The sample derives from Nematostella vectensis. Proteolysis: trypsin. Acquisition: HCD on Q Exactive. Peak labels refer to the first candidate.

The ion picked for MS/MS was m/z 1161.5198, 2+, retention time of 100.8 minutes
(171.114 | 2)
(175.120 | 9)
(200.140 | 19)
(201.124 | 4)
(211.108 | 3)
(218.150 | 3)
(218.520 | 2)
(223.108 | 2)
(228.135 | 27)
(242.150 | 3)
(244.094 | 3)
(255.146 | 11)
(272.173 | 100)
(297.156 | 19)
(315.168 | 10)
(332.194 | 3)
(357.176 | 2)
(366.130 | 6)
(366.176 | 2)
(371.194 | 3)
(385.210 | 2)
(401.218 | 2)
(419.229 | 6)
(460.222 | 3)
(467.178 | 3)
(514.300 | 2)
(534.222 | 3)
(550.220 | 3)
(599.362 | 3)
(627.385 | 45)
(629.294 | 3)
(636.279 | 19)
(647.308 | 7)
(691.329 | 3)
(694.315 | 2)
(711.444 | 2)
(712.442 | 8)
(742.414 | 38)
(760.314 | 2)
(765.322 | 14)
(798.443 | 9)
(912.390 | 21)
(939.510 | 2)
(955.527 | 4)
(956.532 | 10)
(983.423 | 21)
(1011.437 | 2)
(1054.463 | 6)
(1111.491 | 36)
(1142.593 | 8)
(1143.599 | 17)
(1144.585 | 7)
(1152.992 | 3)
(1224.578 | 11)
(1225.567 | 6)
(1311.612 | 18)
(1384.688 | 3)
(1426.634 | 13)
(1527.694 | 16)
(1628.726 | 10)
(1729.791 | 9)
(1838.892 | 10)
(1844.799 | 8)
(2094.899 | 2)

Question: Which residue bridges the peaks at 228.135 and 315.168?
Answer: Gap 87.033: serine (S), residue mass 87.032.

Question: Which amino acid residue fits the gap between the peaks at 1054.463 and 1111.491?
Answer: Spacing 57.028 -> glycine (G), residue mass 57.021.

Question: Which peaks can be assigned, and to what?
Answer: y2+ = 218.150; y3+ = 332.194; y4+ = 419.229; y6+ = 636.279; y7+ = 765.322; y8+ = 912.390; y9+ = 983.423; y10+ = 1054.463; y11+ = 1111.491; y12+ = 1224.578; y13+ = 1311.612; y14+ = 1426.634; y15+ = 1527.694; y16+ = 1628.726; y17+ = 1729.791; y18+ = 1844.799; y20+ = 2094.899; b2+ = 228.135; b3+ = 315.168; b6+ = 694.315; b9+ = 1011.437; y2-NH3+ = 201.124; y4-H2O+ = 401.218; y13-H2O++ = 647.308; b2-NH3+ = 211.108; b3-H2O+ = 297.156; b4-H2O+ = 460.222; a2+ = 200.140; precursor-NH3++ = 1152.992; int. LG = 171.114; int. LGA = 242.150; int. SYD = 366.130; int. SYDT = 467.178

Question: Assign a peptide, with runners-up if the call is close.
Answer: NLSYDTTTDSLGAAFEGC(cam)SNAK
ID confidence: 99%